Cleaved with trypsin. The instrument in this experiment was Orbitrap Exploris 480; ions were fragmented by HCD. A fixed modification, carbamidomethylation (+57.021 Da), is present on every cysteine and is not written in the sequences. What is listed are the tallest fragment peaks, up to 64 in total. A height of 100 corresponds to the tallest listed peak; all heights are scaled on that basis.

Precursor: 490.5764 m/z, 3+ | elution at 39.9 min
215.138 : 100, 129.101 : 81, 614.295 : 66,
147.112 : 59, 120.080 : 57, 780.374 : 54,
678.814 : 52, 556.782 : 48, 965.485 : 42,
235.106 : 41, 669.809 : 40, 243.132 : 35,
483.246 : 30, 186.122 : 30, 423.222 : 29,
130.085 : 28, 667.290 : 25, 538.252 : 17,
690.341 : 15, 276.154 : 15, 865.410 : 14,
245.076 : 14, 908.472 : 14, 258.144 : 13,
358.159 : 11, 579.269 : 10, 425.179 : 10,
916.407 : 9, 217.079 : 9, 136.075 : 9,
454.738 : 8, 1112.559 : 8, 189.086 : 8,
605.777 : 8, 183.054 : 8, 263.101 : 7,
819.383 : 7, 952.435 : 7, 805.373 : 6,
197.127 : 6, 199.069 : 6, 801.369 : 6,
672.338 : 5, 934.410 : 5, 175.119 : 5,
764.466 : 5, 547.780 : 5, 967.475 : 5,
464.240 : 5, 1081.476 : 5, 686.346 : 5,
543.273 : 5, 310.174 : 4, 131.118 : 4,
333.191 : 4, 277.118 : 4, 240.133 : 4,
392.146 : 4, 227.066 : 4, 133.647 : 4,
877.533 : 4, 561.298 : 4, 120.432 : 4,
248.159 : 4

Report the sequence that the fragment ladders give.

The precursor is at m/z 490.5764, its charge is 3+, and its neutral mass is 1468.707 Da.

The y series goes from the C-terminus, and its starting value is water plus a proton (19.018):
y1 147.112: +128.094 = K
y2 276.154: +129.042 = E
y3 423.222: +147.068 = F
y4 538.252: +115.030 = D
y5 667.290: +129.038 = E
y6 780.374: +113.084 = L/I
y7 908.472: +128.098 = K
y8 965.485: +57.013 = G
y9 1112.559: +147.074 = F
What remains between the final y ion and the whole peptide (MH+)? 357.16 = a gap of unknown composition

The b ladder begins at 1.007 (a proton) and is read from the N-terminus:
b2 243.132: +242.125 = a mass that would fit E + L/I, or K + N
b3 358.159: +115.027 = D
b? 690.341: +332.182 = a gap of unknown composition

These singly charged ions give only part of the sequence: <gap 242.125>DFGKLEDFEK. Leu and Ile weigh the same, so both are written L.

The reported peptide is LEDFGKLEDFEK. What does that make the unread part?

242.125 = LE (calculated 242.127)
Calculated mass 1468.709 Da; observed 1468.707 Da.

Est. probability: 99%
Matched peaks: Imm-F = 120.080, y1-18 = 129.101, y1-17 = 130.085, y1 = 147.112, internal GK = 186.122, a2 = 215.138, internal ED-28 = 217.079, internal ED-18 = 227.066, internal DF-28 = 235.106, b2 = 243.132, internal ED = 245.076, y2-18 = 258.144, internal DF = 263.101, y2 = 276.154, internal FE = 277.118, internal FGK = 333.191, b3 = 358.159, internal EDF = 392.146, y3 = 423.222, y7(2+) = 454.738, y8(2+) = 483.246, y4 = 538.252, y9-18(2+) = 547.780, y9(2+) = 556.782, y10-17(2+) = 605.777, y10(2+) = 614.295, y5 = 667.290, y11-18(2+) = 669.809, y11(2+) = 678.814, b6 = 690.341, y6 = 780.374, y7 = 908.472, y8 = 965.485, y9 = 1112.559